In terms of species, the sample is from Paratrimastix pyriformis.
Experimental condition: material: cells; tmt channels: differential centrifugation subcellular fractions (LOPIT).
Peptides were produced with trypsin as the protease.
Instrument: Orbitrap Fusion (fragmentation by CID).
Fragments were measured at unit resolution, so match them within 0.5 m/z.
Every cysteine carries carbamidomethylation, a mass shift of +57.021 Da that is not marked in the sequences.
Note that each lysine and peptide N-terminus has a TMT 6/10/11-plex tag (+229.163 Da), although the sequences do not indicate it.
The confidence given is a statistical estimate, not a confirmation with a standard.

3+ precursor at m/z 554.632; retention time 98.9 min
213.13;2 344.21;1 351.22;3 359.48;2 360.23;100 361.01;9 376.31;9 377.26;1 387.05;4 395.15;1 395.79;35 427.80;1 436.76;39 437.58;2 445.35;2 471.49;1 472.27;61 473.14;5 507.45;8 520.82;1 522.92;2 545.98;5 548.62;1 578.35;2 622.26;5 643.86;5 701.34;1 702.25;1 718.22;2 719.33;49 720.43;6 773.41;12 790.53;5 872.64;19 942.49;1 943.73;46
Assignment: DIEDAVAPDMK
Reliability: 99%
Molecular formula: C66[13C]8H122N14[15N]2O24S
Theoretical neutral mass: 1660.8748 Da
Protein match: Citrate lyase alpha chain (PAPYR_9652, A0ABQ8U7X2)
Location: 729-739
Protein's organism: Paratrimastix pyriformis
Termini: one end was not made by the enzyme
Residues whose order the peaks leave open: D1-A5
Explained peaks:
360.23 → y4²⁺
472.27 → b7²⁺
719.33 → y4
943.73 → b7
436.76 → b6²⁺
395.79 → y5²⁺
872.64 → b6
773.41 → b5
376.31 → y1
507.45 → y2
720.43 → y4 M+1
790.53 → y5
622.26 → y3
643.86 → b10²⁺
578.35 → b9²⁺
377.26 → y1 M+1